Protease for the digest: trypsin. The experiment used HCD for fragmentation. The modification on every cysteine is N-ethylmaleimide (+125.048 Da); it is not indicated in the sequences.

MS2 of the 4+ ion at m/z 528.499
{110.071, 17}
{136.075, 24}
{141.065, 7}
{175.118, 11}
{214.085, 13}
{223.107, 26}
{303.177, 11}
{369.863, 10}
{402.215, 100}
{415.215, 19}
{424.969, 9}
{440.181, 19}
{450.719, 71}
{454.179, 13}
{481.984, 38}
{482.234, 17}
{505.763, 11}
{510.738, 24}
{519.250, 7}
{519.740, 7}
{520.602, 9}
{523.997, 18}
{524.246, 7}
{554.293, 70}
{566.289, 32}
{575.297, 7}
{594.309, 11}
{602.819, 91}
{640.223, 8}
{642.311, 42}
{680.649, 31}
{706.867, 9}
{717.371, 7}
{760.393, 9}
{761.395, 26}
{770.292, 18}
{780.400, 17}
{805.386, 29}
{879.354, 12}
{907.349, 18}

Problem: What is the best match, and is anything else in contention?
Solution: ADCHFAHPPHRPAPYNR, very strong, 99%

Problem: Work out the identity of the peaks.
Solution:
- 110.07: immonium H
- 136.08: immonium Y
- 175.12: y1
- 369.86: y9+++
- 402.22: y10+++
- 424.97: y14++++
- 454.18: b7++
- 481.98: y15++++
- 482.23: y15++++ M+1
- 505.76: y8++
- 510.74: y16++++
- 520.60: y13+++
- 524.00: precursor-H2O++++
- 524.25: precursor-NH3++++
- 554.29: y9++
- 566.29: y14+++
- 594.31: y10-NH3++
- 602.82: y10++
- 642.31: y15+++
- 680.65: y16+++
- 706.87: y12++
- 717.37: y6
- 770.29: b6
- 780.40: y13++
- 879.35: a7
- 907.35: b7